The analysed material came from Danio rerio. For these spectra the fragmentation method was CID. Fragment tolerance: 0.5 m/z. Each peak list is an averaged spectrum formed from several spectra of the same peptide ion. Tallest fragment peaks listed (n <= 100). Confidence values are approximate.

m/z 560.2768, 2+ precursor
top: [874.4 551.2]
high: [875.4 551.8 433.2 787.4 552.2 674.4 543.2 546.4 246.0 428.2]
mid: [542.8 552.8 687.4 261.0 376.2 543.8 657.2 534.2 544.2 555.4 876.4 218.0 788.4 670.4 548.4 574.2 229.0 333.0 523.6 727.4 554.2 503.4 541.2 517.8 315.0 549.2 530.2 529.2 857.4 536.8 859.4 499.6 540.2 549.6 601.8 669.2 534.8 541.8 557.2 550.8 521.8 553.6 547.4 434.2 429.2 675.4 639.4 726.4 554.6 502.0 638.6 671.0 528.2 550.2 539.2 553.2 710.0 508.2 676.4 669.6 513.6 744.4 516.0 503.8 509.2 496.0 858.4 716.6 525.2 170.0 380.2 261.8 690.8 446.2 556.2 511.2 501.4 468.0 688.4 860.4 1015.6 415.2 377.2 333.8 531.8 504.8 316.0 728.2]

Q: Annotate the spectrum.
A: 261.0 is y2 | 376.2 is y3 | 433.2 is y4 | 546.4 is y5 | 674.4 is y6 | 787.4 is y7 | 874.4 is y8 | 503.4 is y9++ | 246.0 is b2 | 333.0 is b3 | 446.2 is b4 | 574.2 is b5 | 687.4 is b6 | 744.4 is b7 | 859.4 is b8 | 415.2 is y4-H2O | 528.2 is y5-H2O | 857.4 is y8-NH3 | 229.0 is b2-NH3 | 315.0 is b3-H2O | 428.2 is b4-H2O | 557.2 is b5-NH3 | 670.4 is b6-NH3 | 726.4 is b7-H2O | 727.4 is b7-NH3 | 218.0 is a2 | 551.2 is precursor-H2O++ | 434.2 is y4 iso1 | 547.4 is y5 iso1 | 675.4 is y6 iso1 | 688.4 is b6 iso1 | 788.4 is y7 iso1 | 858.4 is y8-NH3 iso1 | 860.4 is b8 iso1 | 875.4 is y8 iso1

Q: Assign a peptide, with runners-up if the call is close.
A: NMSLQLGDNK
ID confidence: confident

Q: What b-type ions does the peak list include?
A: b2, b3, b4, b5, b6, b7 and b8.

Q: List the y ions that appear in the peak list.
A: y2, y3, y4, y5, y6, y7, y8 and y9.

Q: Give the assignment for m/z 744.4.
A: m/z 744.4, ion b7, the first 7 residues (NMSLQLG), charge 1+.